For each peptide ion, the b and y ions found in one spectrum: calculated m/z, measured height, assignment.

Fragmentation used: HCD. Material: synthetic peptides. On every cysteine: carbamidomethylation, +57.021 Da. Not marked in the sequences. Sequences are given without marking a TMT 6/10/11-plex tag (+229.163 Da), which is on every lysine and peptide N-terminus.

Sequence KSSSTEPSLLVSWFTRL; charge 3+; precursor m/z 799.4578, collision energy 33
288.203 : 2 = y2+
294.218 : 3 = b1++
337.734 : 3 = b2++
381.250 : 4 = b3++
389.251 : 3 = y3+
424.766 : 10 = b4++
475.290 : 17 = b5++
536.319 : 8 = y4+
539.811 : 100 = b6++
587.428 : 3 = b1+
588.337 : 17 = b7++
631.853 : 39 = b8++
659.880 : 7 = y11++
688.395 : 52 = b9++
722.398 : 11 = y5+
744.937 : 46 = b10++
794.472 : 21 = b11++
809.430 : 41 = y6+
837.988 : 10 = b12++
848.524 : 2 = b4+
908.499 : 32 = y7+
949.572 : 4 = b5+
1004.561 : 2 = b14++
1021.583 : 21 = y8+
1078.615 : 21 = b6+
1134.667 : 7 = y9+
1221.699 : 9 = y10+
1262.699 : 2 = b8+
1318.752 : 30 = y11+
1447.794 : 2 = y12+

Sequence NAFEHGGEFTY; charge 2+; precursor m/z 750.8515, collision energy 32
182.081 : 2 = y1+
283.129 : 6 = y2+
344.213 : 3 = b1+
414.714 : 28 = b5++
443.224 : 29 = b6++
471.735 : 39 = b7++
536.256 : 100 = b8++
562.319 : 14 = b3+
609.791 : 27 = b9++
660.315 : 5 = b10++
691.361 : 63 = b4+
810.342 : 4 = y7+
828.420 : 17 = b5+
885.442 : 6 = b6+
942.463 : 4 = b7+
1071.506 : 7 = b8+

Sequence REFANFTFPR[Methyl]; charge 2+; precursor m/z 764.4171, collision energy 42
189.135 : 100 = y1+
286.187 : 47 = y2+
386.271 : 40 = b1+
424.235 : 54 = b5++
433.256 : 14 = y3+
497.769 : 30 = b6++
515.314 : 11 = b2+
534.303 : 41 = y4+
548.293 : 23 = b7++
621.827 : 5 = b8++
662.382 : 5 = b3+
681.372 : 6 = y5+
733.419 : 11 = b4+
795.415 : 6 = y6+
847.462 : 31 = b5+
866.452 : 9 = y7+
994.531 : 9 = b6+
1013.520 : 13 = y8+
1095.578 : 12 = b7+
1142.563 : 12 = y9+
1242.647 : 4 = b8+
1339.700 : 4 = b9+

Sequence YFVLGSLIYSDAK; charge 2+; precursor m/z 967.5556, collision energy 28
376.276 : 22 = y1+
393.234 : 27 = b1+
447.313 : 100 = y2+
540.302 : 34 = b2+
562.340 : 11 = y3+
639.370 : 62 = b3+
649.372 : 34 = y4+
752.454 : 53 = b4+
809.476 : 16 = b5+
812.435 : 36 = y5+
896.508 : 17 = b6+
925.519 : 32 = y6+
1009.592 : 24 = b7+
1122.676 : 31 = b8+
1182.657 : 60 = y9+
1295.741 : 34 = y10+
1394.809 : 11 = y11+
1487.798 : 33 = b11+

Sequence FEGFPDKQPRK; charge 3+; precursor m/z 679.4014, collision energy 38
315.218 : 3 = y3++
376.276 : 19 = y1+
377.239 : 13 = b1+
379.248 : 5 = y4++
506.281 : 15 = b2+
557.877 : 100 = y5++
563.303 : 8 = b3+
615.390 : 1 = y6++
629.430 : 5 = y3+
640.358 : 3 = b7++
663.917 : 14 = y7++
704.387 : 5 = b8++
710.371 : 12 = b4+
737.451 : 5 = y8++
752.914 : 1 = b9++
765.961 : 15 = y9++
830.483 : 12 = y10++
830.964 : 11 = b10++
922.451 : 26 = b6+
1326.826 : 3 = y7+

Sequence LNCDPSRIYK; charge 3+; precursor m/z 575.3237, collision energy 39
343.254 : 6 = b1+
376.276 : 8 = y1+
404.766 : 1 = y4++
448.282 : 1 = y5++
457.297 : 4 = b2+
496.808 : 100 = y6++
536.774 : 2 = b7++
539.339 : 10 = y2+
617.328 : 2 = b3+
652.423 : 5 = y3+
691.358 : 2 = y9++
732.355 : 34 = b4+

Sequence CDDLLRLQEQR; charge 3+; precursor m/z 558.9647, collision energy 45
175.119 : 54 = y1+
303.178 : 40 = y2+
390.201 : 11 = b1+
432.220 : 5 = y3+
471.778 : 1 = y7++
501.766 : 9 = b6++
505.228 : 26 = b2+
528.320 : 16 = y8++
558.308 : 5 = b7++
560.279 : 16 = y4+
585.833 : 4 = y9++
620.255 : 100 = b3+
622.337 : 3 = b8++
643.347 : 2 = y10++
673.363 : 31 = y5+
686.858 : 1 = b9++
733.339 : 25 = b4+
750.888 : 2 = b10++
846.423 : 6 = b5+